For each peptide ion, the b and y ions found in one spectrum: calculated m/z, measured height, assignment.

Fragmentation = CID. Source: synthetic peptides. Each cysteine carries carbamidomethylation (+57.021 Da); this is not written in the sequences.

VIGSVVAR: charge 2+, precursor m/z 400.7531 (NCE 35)
mz=175.119; intensity=2; ion=y1
mz=213.160; intensity=32; ion=b2
mz=246.156; intensity=2; ion=y2
mz=270.181; intensity=2; ion=b3
mz=345.224; intensity=8; ion=y3
mz=351.219; intensity=2; ion=y7++
mz=357.213; intensity=3; ion=b4
mz=444.293; intensity=5; ion=y4
mz=456.282; intensity=4; ion=b5
mz=531.325; intensity=3; ion=y5
mz=555.350; intensity=1; ion=b6
mz=588.346; intensity=100; ion=y6
mz=701.430; intensity=2; ion=y7

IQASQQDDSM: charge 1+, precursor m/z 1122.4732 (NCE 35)
mz=400.219; intensity=8; ion=b4
mz=528.278; intensity=12; ion=b5
mz=595.203; intensity=19; ion=y5
mz=656.336; intensity=30; ion=b6
mz=723.261; intensity=39; ion=y6
mz=771.363; intensity=47; ion=b7
mz=810.293; intensity=70; ion=y7
mz=881.331; intensity=92; ion=y8
mz=886.390; intensity=100; ion=b8
mz=973.422; intensity=96; ion=b9
mz=1009.389; intensity=7; ion=y9

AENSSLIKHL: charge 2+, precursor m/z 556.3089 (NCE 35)
mz=201.087; intensity=11; ion=b2
mz=269.161; intensity=34; ion=y2
mz=312.216; intensity=2; ion=y5++
mz=315.130; intensity=2; ion=b3
mz=397.256; intensity=18; ion=y3
mz=399.248; intensity=4; ion=y7++
mz=402.162; intensity=7; ion=b4
mz=456.269; intensity=60; ion=y8++
mz=489.194; intensity=3; ion=b5
mz=490.762; intensity=100; ion=b9++
mz=510.340; intensity=18; ion=y4
mz=520.790; intensity=10; ion=y9++
mz=602.278; intensity=5; ion=b6
mz=623.424; intensity=11; ion=y5
mz=710.456; intensity=15; ion=y6
mz=715.362; intensity=6; ion=b7
mz=797.488; intensity=16; ion=y7
mz=843.457; intensity=3; ion=b8
mz=911.531; intensity=18; ion=y8
mz=980.516; intensity=2; ion=b9

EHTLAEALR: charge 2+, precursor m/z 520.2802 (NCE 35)
mz=175.119; intensity=5; ion=y1
mz=267.109; intensity=35; ion=b2
mz=288.203; intensity=4; ion=y2
mz=359.240; intensity=22; ion=y3
mz=368.156; intensity=10; ion=b3
mz=455.759; intensity=11; ion=y8++
mz=481.241; intensity=9; ion=b4
mz=488.283; intensity=30; ion=y4
mz=552.278; intensity=7; ion=b5
mz=559.320; intensity=58; ion=y5
mz=672.404; intensity=36; ion=y6
mz=681.320; intensity=4; ion=b6
mz=752.357; intensity=2; ion=b7
mz=773.452; intensity=100; ion=y7
mz=865.441; intensity=4; ion=b8

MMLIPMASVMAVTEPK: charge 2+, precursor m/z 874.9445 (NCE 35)
mz=263.088; intensity=4; ion=b2
mz=376.172; intensity=18; ion=b3
mz=474.256; intensity=1; ion=y4
mz=489.256; intensity=12; ion=b4
mz=573.324; intensity=2; ion=y5
mz=586.309; intensity=2; ion=b5
mz=630.820; intensity=5; ion=y12++
mz=644.361; intensity=3; ion=y6
mz=687.362; intensity=3; ion=y13++
mz=717.350; intensity=1; ion=b6
mz=775.402; intensity=3; ion=y7
mz=788.387; intensity=6; ion=b7
mz=809.424; intensity=1; ion=y15++
mz=961.502; intensity=6; ion=y9
mz=1032.539; intensity=6; ion=y10
mz=1105.528; intensity=2; ion=b10
mz=1163.580; intensity=1; ion=y11
mz=1176.565; intensity=2; ion=b11
mz=1260.633; intensity=100; ion=y12
mz=1275.633; intensity=1; ion=b12
mz=1373.717; intensity=3; ion=y13
mz=1376.681; intensity=3; ion=b13
mz=1486.801; intensity=2; ion=y14
mz=1505.724; intensity=2; ion=b14

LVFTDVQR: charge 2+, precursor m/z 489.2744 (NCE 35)
mz=175.119; intensity=1; ion=y1
mz=213.160; intensity=25; ion=b2
mz=303.178; intensity=2; ion=y2
mz=360.228; intensity=5; ion=b3
mz=383.198; intensity=16; ion=y6++
mz=402.246; intensity=4; ion=y3
mz=461.276; intensity=4; ion=b4
mz=517.273; intensity=5; ion=y4
mz=576.303; intensity=2; ion=b5
mz=618.321; intensity=12; ion=y5
mz=675.371; intensity=1; ion=b6
mz=765.389; intensity=100; ion=y6
mz=803.430; intensity=3; ion=b7
mz=864.457; intensity=1; ion=y7

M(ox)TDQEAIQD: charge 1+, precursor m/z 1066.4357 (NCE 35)
mz=364.117; intensity=2; ion=b3
mz=492.176; intensity=5; ion=b4
mz=621.218; intensity=10; ion=b5
mz=692.256; intensity=20; ion=b6
mz=703.326; intensity=7; ion=y6
mz=805.340; intensity=100; ion=b7
mz=818.353; intensity=5; ion=y7
mz=933.398; intensity=60; ion=b8

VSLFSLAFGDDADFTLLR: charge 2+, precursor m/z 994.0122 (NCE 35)
mz=288.203; intensity=1; ion=y2
mz=401.287; intensity=7; ion=y3
mz=447.260; intensity=2; ion=b4
mz=502.335; intensity=11; ion=y4
mz=647.376; intensity=5; ion=b6
mz=649.403; intensity=12; ion=y5
mz=718.413; intensity=9; ion=b7
mz=764.430; intensity=14; ion=y6
mz=835.467; intensity=10; ion=y7
mz=844.420; intensity=3; ion=y15++
mz=865.482; intensity=10; ion=b8
mz=900.962; intensity=2; ion=y16++
mz=922.503; intensity=4; ion=b9
mz=950.494; intensity=13; ion=y8
mz=1037.530; intensity=4; ion=b10
mz=1065.521; intensity=21; ion=y9
mz=1122.543; intensity=100; ion=y10
mz=1152.557; intensity=3; ion=b11
mz=1223.594; intensity=5; ion=b12
mz=1269.611; intensity=74; ion=y11
mz=1338.621; intensity=5; ion=b13
mz=1340.648; intensity=48; ion=y12
mz=1453.732; intensity=7; ion=y13
mz=1485.690; intensity=5; ion=b14
mz=1540.764; intensity=10; ion=y14
mz=1586.737; intensity=3; ion=b15
mz=1699.821; intensity=2; ion=b16
mz=1812.905; intensity=2; ion=b17

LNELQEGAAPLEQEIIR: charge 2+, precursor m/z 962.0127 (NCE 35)
mz=357.177; intensity=2; ion=b3
mz=401.287; intensity=1; ion=y3
mz=470.261; intensity=2; ion=b4
mz=530.330; intensity=2; ion=y4
mz=598.320; intensity=2; ion=b5
mz=658.388; intensity=5; ion=y5
mz=727.362; intensity=6; ion=b6
mz=784.384; intensity=4; ion=b7
mz=787.431; intensity=4; ion=y6
mz=848.449; intensity=1; ion=y15++
mz=855.421; intensity=11; ion=b8
mz=926.458; intensity=30; ion=b9
mz=997.568; intensity=100; ion=y8
mz=1068.605; intensity=46; ion=y9
mz=1136.595; intensity=2; ion=b11
mz=1139.642; intensity=8; ion=y10
mz=1196.663; intensity=26; ion=y11
mz=1265.637; intensity=2; ion=b12
mz=1325.706; intensity=14; ion=y12
mz=1393.696; intensity=1; ion=b13
mz=1453.765; intensity=7; ion=y13
mz=1522.738; intensity=1; ion=b14
mz=1566.849; intensity=1; ion=y14
mz=1635.822; intensity=2; ion=b15
mz=1748.906; intensity=4; ion=b16

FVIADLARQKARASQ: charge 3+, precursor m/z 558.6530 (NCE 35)
mz=247.144; intensity=10; ion=b2
mz=360.228; intensity=2; ion=b3
mz=472.773; intensity=2; ion=y8++
mz=508.291; intensity=3; ion=y9++
mz=532.284; intensity=3; ion=y5
mz=564.833; intensity=5; ion=y10++
mz=622.347; intensity=10; ion=y11++
mz=657.865; intensity=29; ion=y12++
mz=714.408; intensity=100; ion=y13++
mz=763.942; intensity=10; ion=y14++

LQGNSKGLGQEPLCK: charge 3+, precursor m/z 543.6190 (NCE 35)
mz=242.150; intensity=7; ion=b2
mz=500.246; intensity=5; ion=b5
mz=517.280; intensity=6; ion=y4
mz=556.788; intensity=1; ion=b11++
mz=608.821; intensity=2; ion=y11++
mz=646.323; intensity=2; ion=y5
mz=665.843; intensity=3; ion=y12++
mz=685.363; intensity=3; ion=b7
mz=694.354; intensity=100; ion=y13++
mz=741.872; intensity=1; ion=b14++
mz=758.383; intensity=6; ion=y14++
mz=831.403; intensity=1; ion=y7

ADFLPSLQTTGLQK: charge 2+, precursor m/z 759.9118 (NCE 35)
mz=334.140; intensity=18; ion=b3
mz=445.277; intensity=5; ion=y4
mz=447.224; intensity=14; ion=b4
mz=536.803; intensity=24; ion=y10++
mz=544.277; intensity=1; ion=b5
mz=546.325; intensity=3; ion=y5
mz=593.346; intensity=5; ion=y11++
mz=631.309; intensity=2; ion=b6
mz=647.372; intensity=6; ion=y6
mz=666.880; intensity=3; ion=y12++
mz=744.393; intensity=4; ion=b7
mz=775.431; intensity=7; ion=y7
mz=872.451; intensity=4; ion=b8
mz=888.515; intensity=3; ion=y8
mz=973.499; intensity=2; ion=b9
mz=975.547; intensity=4; ion=y9
mz=1072.600; intensity=100; ion=y10
mz=1074.547; intensity=4; ion=b10
mz=1185.684; intensity=1; ion=y11
mz=1244.652; intensity=2; ion=b12
mz=1372.711; intensity=3; ion=b13

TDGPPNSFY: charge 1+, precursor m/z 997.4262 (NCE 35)
mz=371.156; intensity=6; ion=b4
mz=416.182; intensity=3; ion=y3
mz=468.209; intensity=16; ion=b5
mz=530.225; intensity=5; ion=y4
mz=582.252; intensity=52; ion=b6
mz=627.277; intensity=37; ion=y5
mz=669.284; intensity=31; ion=b7
mz=724.330; intensity=2; ion=y6
mz=781.352; intensity=47; ion=y7
mz=816.352; intensity=100; ion=b8

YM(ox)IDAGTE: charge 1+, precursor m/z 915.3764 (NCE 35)
mz=306.130; intensity=1; ion=y3
mz=311.106; intensity=15; ion=b2
mz=377.167; intensity=3; ion=y4
mz=424.190; intensity=14; ion=b3
mz=492.194; intensity=4; ion=y5
mz=539.217; intensity=34; ion=b4
mz=605.278; intensity=38; ion=y6
mz=610.254; intensity=48; ion=b5
mz=667.276; intensity=21; ion=b6
mz=768.323; intensity=100; ion=b7